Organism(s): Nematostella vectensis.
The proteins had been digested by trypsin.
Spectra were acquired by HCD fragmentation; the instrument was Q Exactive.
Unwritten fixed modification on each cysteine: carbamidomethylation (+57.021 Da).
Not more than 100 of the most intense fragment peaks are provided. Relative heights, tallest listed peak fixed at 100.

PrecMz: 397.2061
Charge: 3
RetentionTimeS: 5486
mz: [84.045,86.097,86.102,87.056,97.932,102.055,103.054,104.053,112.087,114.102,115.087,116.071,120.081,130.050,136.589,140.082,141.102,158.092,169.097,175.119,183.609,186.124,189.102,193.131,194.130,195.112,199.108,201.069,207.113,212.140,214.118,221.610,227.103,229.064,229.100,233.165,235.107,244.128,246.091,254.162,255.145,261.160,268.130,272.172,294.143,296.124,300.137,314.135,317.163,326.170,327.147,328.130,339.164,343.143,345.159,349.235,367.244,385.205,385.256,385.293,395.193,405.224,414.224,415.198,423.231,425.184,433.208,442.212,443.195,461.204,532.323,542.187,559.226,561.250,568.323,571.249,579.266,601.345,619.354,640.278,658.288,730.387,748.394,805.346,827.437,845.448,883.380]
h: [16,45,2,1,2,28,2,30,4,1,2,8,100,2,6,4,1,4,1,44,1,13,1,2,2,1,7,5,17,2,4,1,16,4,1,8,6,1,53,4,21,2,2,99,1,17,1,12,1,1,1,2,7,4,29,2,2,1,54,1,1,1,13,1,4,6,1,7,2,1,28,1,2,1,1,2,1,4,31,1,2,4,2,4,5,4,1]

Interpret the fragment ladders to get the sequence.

Converting the precursor at m/z 397.2061 (3+) to neutral mass gives 1188.596 Da.

Series: y; read from: C-terminus; start: water plus a proton (19.018):
y1 175.119: +156.101 = R
y2 272.172: +97.053 = P
y3 385.256: +113.084 = L/I
y4 532.323: +147.067 = F
y5 619.354: +87.031 = S
y6 748.394: +129.040 = E
y7 845.448: +97.054 = P
Whole peptide (MH+) minus the last y ion: 344.16 = a gap, left open

b ions read from the N-terminal end; the starting point is a proton (1.007):
b2 246.091: +245.084 = possibly M + N (order not shown)
b3 345.159: +99.068 = V
b4 442.212: +97.053 = P
b5 571.249: +129.037 = E
b6 658.288: +87.039 = S
b7 805.346: +147.058 = F
Gap from the last b ion to MH+ - H2O: 366.25 = a gap, left open

Result: [gap 245.084]VPESFLPR, incomplete where a mass is shown. Each L may be isoleucine.

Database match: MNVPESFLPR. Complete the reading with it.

245.084 Da is MN, whose residues add up to 245.083.
Calculated mass 1188.596 Da; observed 1188.596 Da.

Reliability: 0.99
Peak labels: [(84.05, "imm E-H2O"), (86.10, "imm L/I"), (87.06, "imm N"), (102.06, "imm E"), (104.05, "imm M"), (112.09, "imm R-NH3"), (120.08, "imm F"), (136.59, "y2^2"), (158.09, "y1-NH3"), (175.12, "y1"), (186.12, "int NV-CO"), (193.13, "y3^2"), (199.11, "int PE-CO"), (207.11, "int SF-CO"), (214.12, "int NV"), (227.10, "int PE"), (229.06, "b2-NH3"), (233.17, "int FL-CO"), (235.11, "int SF"), (246.09, "b2"), (254.16, "y2-H2O"), (255.15, "y2-NH3"), (261.16, "int FL"), (272.17, "y2"), (296.12, "int PES-H2O"), (314.14, "int PES"), (317.16, "a3"), (326.17, "int VPE"), (327.15, "b3-H2O"), (328.13, "b3-NH3"), (345.16, "b3"), (367.24, "y3-H2O"), (385.26, "y3"), (414.22, "y7-H2O^2"), (423.23, "y7^2"), (425.18, "b4-NH3"), (442.21, "b4"), (461.20, "int PESF"), (532.32, "y4"), (571.25, "b5"), (601.35, "y5-H2O"), (619.35, "y5"), (640.28, "b6-H2O"), (658.29, "b6"), (730.39, "y6-H2O"), (748.39, "y6"), (805.35, "b7"), (827.44, "y7-H2O"), (845.45, "y7")]